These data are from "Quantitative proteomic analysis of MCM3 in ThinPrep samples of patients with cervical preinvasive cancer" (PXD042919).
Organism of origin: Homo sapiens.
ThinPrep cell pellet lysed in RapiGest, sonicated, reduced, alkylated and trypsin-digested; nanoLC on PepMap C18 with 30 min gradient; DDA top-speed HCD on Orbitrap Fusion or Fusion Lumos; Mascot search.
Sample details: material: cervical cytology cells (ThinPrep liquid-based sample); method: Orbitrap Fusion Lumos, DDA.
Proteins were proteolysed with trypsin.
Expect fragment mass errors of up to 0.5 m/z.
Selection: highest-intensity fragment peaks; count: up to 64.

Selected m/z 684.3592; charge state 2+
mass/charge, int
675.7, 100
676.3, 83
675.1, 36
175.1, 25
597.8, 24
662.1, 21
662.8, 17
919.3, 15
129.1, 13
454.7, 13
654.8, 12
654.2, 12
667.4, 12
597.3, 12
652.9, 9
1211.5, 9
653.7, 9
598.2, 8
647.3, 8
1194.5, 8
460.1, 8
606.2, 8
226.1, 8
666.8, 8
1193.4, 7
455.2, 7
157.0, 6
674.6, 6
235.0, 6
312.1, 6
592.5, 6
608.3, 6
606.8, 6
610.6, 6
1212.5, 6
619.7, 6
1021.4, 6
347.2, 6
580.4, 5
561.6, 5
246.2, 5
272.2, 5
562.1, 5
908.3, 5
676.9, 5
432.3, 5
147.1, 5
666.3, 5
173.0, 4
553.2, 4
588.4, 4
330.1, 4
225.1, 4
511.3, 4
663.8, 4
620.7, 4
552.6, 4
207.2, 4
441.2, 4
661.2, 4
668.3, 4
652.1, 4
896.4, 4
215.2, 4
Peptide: RE(+14.02)NTQQHITAR
Match confidence: 0.80
Precursor neutral mass: 1366.704 Da
Fragment annotation: y1 = 175.1 | y2 = 246.2 | y3 = 347.2 | y4 = 460.1 | y5 = 597.3 | y10 = 1211.5 | y10^2 = 606.2 | b7 = 908.3 | b7^2 = 454.7 | b8 = 1021.4 | y1-H2O = 157.0 | y3-NH3 = 330.1 | y5-NH3 = 580.4 | y10-NH3 = 1194.5 | a1 = 129.1 | a2 = 272.2 | parent-H2O^2 = 675.7 | parent-NH3^2 = 676.3 | y10 M+1 = 1212.5